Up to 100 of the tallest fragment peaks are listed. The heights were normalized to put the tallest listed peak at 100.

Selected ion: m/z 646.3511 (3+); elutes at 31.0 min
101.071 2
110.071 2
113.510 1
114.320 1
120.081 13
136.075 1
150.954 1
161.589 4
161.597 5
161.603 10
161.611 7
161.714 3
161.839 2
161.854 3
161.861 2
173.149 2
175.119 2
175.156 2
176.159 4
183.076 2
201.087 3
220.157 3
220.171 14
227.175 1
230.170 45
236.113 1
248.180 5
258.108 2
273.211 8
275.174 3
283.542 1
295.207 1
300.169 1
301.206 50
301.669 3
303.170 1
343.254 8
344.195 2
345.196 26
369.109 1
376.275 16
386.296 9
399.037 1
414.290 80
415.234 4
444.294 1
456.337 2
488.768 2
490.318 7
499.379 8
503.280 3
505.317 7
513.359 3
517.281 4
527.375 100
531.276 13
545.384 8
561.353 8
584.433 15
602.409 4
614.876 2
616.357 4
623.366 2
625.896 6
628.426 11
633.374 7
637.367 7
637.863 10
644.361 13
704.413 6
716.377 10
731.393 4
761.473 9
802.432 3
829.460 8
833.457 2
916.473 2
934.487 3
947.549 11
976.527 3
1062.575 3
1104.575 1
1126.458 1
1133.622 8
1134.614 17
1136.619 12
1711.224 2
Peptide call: (tmt)-ATQGELFGAEAQEK(tmt) (confidence 0.99)
Elemental formula: C79[13C]8H139N19[15N]2O28; Calculated mass: 1936.0308 Da; Mass error: +0.4 ppm; Share of listed intensity explained: 25%; Cleavages seen: 9 of 13; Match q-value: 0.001; Precursor neutral mass: 1936.031 Da
Peaks accounted for: {"301.21": "b1+", "230.17": "intact tag", "376.28": "y1+", "120.08": "Imm-F", "716.38": "b5+", "273.21": "a1+", "829.46": "b6+", "505.32": "y2+", "633.37": "y3+", "704.41": "y4+", "976.53": "b7+", "833.46": "y5+", "344.20": "y4-NH3++", "101.07": "Imm-Q"}
Further peaks fit a co-eluting peptide: (tmt)-DWISANK(tmt) [z=2] - y2+ 490.32, b2+ 531.28, y3+ 561.35, b3+ 644.36, b4+ 731.39, y5+ 761.47, b5+ 802.43, b6+ 916.47, y6+ 947.55

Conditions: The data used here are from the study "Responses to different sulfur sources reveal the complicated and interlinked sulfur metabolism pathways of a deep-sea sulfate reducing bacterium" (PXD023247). The sample under study is from Oceanidesulfovibrio marinus. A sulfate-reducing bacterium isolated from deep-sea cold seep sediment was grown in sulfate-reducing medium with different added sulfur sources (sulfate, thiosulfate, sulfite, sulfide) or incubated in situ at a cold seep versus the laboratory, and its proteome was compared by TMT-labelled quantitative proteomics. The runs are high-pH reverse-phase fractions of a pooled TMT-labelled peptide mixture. Sample details: run type: fraction series; strain: CS1; material: cells. Enzyme used for proteolysis: trypsin. Measured on Q Exactive Plus (HCD).